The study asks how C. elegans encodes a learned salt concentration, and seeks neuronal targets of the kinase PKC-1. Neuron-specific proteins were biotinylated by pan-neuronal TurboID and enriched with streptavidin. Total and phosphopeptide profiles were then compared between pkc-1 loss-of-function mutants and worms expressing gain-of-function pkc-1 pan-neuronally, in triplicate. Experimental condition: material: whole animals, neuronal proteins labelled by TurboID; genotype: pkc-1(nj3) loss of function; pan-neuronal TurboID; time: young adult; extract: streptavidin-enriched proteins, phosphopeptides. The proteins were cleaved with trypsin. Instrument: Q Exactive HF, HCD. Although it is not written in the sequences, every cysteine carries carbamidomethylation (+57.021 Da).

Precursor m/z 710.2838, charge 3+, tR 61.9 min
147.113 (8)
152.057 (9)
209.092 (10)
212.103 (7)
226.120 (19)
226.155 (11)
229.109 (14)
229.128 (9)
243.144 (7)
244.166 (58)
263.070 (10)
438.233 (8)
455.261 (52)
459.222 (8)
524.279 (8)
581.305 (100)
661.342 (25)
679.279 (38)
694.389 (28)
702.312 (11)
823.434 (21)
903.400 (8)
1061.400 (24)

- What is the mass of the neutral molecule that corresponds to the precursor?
  Mass (neutral) 2127.830 Da, computed as (m/z − 1.00728) × 3.

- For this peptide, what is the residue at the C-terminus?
  Lysine, symbol K.

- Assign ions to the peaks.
  147.113 is y(1) +K | 244.166 is y(2) +P | 455.261 is y(4) +PN | 679.279 is y(6) +GS[Phospho] | 243.144 is b(2) +NK | 459.222 is b(4) +SE | 702.312 is b(6) +NE | 1061.400 is b(9) +EDD | 226.155 is y(2)-18 | 438.233 is y(4)-17 | 524.279 is y(5)-98 | 581.305 is y(6)-98 | 694.389 is y(7)-98 | 823.434 is y(8)-98 | 903.400 is y(8)-18 | 226.120 is b(2)-17 | 212.103 is internal-PN | 263.070 is internal-DM[Oxidation]

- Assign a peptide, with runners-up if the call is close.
  NKSENEEDDM[Oxidation]ELGS[Phospho]PNPK (99%)

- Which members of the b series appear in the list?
  b2, b4, b6 and b9.

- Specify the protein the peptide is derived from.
  Ubiquitin carboxyl-terminal hydrolase 47 (CELE_T05H10.1, Q22240), residues 346 to 363.

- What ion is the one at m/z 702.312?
  Ion b(6) is the peak at m/z 702.312: the first 6 residues (NKSENE), charge 1+.

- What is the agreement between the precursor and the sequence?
  The calculated m/z comes out at 710.2841, for an error of -0.4 ppm.